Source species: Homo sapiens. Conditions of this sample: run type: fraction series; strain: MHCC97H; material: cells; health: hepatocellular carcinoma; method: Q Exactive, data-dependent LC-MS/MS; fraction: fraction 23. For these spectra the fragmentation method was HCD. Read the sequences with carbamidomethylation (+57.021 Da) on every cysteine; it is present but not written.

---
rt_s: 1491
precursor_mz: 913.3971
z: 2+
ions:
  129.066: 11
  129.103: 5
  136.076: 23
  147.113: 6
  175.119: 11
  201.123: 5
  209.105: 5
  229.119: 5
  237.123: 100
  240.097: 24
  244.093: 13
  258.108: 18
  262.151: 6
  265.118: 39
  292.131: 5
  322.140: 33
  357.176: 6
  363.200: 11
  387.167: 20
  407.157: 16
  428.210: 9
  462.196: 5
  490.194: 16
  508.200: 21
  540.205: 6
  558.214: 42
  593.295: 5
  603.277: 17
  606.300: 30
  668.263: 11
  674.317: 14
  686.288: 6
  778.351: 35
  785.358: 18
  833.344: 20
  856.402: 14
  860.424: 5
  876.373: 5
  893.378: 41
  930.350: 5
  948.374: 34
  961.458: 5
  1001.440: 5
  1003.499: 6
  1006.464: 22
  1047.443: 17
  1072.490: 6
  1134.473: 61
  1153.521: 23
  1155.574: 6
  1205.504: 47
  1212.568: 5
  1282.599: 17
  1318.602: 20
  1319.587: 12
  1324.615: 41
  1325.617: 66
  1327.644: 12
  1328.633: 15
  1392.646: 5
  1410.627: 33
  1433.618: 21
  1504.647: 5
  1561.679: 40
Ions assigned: y5 (558.214), y7 +FQ (833.344), y8 +D (948.374), y9 +V (1047.443), y10 +S (1134.473), y11 +A (1205.504), y12 +L (1318.602), y13 +D (1433.618), y14 +A (1504.647), y15 +G (1561.679), b2 +TY (265.118), b3 +G (322.140), b5 +AD (508.200), y5-18 (540.205), y6-18 (668.263), y8-18 (930.350), b5-18 (490.194), b6-18 (603.277), b7-18 (674.317), b9-18 (860.424), a2 (237.123), int GA (129.066), int DL-28 (201.123), int HA (209.105), int DL (229.119), int GAD (244.093), int YGA (292.131), int GADL (357.176), int YGAD (407.157), imm(Y) (136.076)
Candidate: TYGADLASVDFQHASED, probability 99%
Modifications: none
Elemental formula: C78H112N20O31
Monoisotopic mass: 1824.7802 Da
Precursor mass error: -0.3 ppm
Explained intensity: 55%
Species: Homo sapiens
Observed mass: 1824.780 Da
Order not fixed by the main ion series: T1-Y2, F11-Q12, H13-D17